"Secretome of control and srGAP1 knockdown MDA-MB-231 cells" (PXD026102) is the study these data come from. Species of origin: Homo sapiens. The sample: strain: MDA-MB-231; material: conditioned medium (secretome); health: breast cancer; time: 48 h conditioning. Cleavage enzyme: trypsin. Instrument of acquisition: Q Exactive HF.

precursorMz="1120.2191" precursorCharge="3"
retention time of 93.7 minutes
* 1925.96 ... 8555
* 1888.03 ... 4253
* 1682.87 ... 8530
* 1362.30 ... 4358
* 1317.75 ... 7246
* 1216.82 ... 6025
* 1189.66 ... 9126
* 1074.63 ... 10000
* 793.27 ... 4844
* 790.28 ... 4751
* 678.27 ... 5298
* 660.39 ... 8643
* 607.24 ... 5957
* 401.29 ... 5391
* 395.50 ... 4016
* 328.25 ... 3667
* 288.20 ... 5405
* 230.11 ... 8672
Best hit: [+57.0215]-TAFDDAIAELDTLNEDSYKDSTLIMQLLR
Estimated confidence: very weak
Other contenders: nothing close
What each peak is:
y9 1074.63
y10 1189.66
b2 230.11
y5 660.39
y16 1925.96
y14 1682.87
y11 1317.75
b5 607.24
y2 288.20
y3 401.29
b6 678.27